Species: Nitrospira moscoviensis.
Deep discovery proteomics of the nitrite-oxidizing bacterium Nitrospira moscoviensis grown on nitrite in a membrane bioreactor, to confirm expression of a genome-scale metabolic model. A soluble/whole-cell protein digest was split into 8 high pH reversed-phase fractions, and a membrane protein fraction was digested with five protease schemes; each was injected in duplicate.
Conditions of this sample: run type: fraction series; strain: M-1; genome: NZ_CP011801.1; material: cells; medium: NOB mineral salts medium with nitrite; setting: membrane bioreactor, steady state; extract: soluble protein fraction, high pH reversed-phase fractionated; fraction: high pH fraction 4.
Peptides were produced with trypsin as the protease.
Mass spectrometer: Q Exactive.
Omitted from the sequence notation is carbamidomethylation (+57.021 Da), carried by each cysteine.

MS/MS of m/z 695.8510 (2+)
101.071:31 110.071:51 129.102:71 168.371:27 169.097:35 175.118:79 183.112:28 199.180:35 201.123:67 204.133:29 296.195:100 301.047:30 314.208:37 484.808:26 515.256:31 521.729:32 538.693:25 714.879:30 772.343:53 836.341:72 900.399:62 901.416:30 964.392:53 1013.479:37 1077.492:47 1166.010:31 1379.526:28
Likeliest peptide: LSLLQEQM[+15.9949]QER [probable, 90%]
Modified residues: oxidation on M8
Elemental formula: C57H99N17O21S
Monoisotopic mass: 1389.6922 Da
Mass error: -3.4 ppm
Matched intensity: 42%
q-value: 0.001
Source protein: histidine kinase (NITMOv2_0513, A0A0K2G7X2)
Residues: 165-175
Observed mass: 1389.687 Da
Ions assigned: 175.12 [y_1] | 836.34 [y_6] | 1077.49 [y_8] | 201.12 [b_2] | 314.21 [b_3] | 515.26 [y_4-CH4SO] | 183.11 [b_2-H2O] | 296.20 [b_3-H2O] | 101.07 [Q immonium]